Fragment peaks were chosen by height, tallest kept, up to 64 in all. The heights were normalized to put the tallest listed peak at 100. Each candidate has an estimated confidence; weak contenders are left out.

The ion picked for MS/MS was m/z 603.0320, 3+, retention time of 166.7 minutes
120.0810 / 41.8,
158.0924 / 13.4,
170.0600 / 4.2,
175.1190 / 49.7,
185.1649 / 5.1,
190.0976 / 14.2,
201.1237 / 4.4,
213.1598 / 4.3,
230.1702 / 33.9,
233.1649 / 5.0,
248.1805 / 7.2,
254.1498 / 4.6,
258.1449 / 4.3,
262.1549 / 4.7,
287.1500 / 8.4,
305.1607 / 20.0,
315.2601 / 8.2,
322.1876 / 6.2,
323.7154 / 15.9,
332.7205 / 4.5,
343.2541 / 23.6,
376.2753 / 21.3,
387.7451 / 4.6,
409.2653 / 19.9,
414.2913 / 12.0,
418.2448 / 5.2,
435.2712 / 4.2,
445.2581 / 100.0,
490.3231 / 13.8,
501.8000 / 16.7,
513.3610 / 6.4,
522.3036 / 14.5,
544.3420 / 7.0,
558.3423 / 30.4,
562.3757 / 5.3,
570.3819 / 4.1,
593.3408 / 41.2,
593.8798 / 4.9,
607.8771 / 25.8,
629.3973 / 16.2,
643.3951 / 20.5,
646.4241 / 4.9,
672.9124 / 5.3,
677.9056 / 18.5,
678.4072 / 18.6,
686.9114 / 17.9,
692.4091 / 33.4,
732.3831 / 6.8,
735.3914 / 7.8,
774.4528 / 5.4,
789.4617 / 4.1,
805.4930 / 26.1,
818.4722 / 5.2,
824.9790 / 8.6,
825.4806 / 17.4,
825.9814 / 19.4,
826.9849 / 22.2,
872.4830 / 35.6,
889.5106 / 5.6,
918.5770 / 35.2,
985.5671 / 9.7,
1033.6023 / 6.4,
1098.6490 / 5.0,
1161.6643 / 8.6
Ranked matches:
1. (+229.16)-LFRQDLLVASLFR [secure]
Elemental formula: C82[13C]4H140N21[15N]O20
Monoisotopic mass: 1806.0719 Da
Share of listed intensity explained: 76%
Protein: Regulatory-associated protein of mTOR (RPTOR, Q8N122)
Species: Homo sapiens
Neutral mass: 1806.074 Da
Stretches of unproven order: none
Ion assignments:
120.0810 / 41.8 (Imm-F),
158.0924 / 13.4 (y1-17),
170.0600 / 4.2 (n/a),
175.1190 / 49.7 (y1),
185.1649 / 5.1 (internal-LV-28),
190.0976 / 14.2 (n/a),
201.1237 / 4.4 (internal-SL),
213.1598 / 4.3 (internal-LV),
230.1702 / 33.9 (cleaved tag),
233.1649 / 5.0 (n/a),
248.1805 / 7.2 (n/a),
254.1498 / 4.6 (n/a),
258.1449 / 4.3 (internal-VAS),
262.1549 / 4.7 (n/a),
287.1500 / 8.4 (n/a),
305.1607 / 20.0 (y2-17),
315.2601 / 8.2 (a1),
322.1876 / 6.2 (y2),
323.7154 / 15.9 (b3(2+)),
332.7205 / 4.5 (n/a),
343.2541 / 23.6 (b1),
376.2753 / 21.3 (n/a),
387.7451 / 4.6 (b4(2+)),
409.2653 / 19.9 (n/a),
414.2913 / 12.0 (n/a),
418.2448 / 5.2 (y3-17),
435.2712 / 4.2 (y3),
445.2581 / 100.0 (b5(2+)),
490.3231 / 13.8 (b2),
501.8000 / 16.7 (b6(2+)),
513.3610 / 6.4 (n/a),
522.3036 / 14.5 (y4),
544.3420 / 7.0 (n/a),
558.3423 / 30.4 (b7(2+)),
562.3757 / 5.3 (n/a),
570.3819 / 4.1 (n/a),
593.3408 / 41.2 (y5),
593.8798 / 4.9 (n/a),
607.8771 / 25.8 (b8(2+)),
629.3973 / 16.2 (b3-17),
643.3951 / 20.5 (b9(2+)),
646.4241 / 4.9 (b3),
672.9124 / 5.3 (n/a),
677.9056 / 18.5 (b10-18(2+)),
678.4072 / 18.6 (b10-18(2+)+i),
686.9114 / 17.9 (b10(2+)),
692.4091 / 33.4 (y6),
732.3831 / 6.8 (n/a),
735.3914 / 7.8 (n/a),
774.4528 / 5.4 (n/a),
789.4617 / 4.1 (n/a),
805.4930 / 26.1 (y7),
818.4722 / 5.2 (n/a),
824.9790 / 8.6 (n/a),
825.4806 / 17.4 (n/a),
825.9814 / 19.4 (n/a),
826.9849 / 22.2 (n/a),
872.4830 / 35.6 (b5-17),
889.5106 / 5.6 (b5),
918.5770 / 35.2 (y8),
985.5671 / 9.7 (b6-17),
1033.6023 / 6.4 (y9),
1098.6490 / 5.0 (b7-17),
1161.6643 / 8.6 (y10)

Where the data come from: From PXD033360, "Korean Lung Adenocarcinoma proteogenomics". Taxonomy: Homo sapiens. The protein sample was treated with trypsin for digestion. Fragment spectra were generated by HCD and measured on Q Exactive.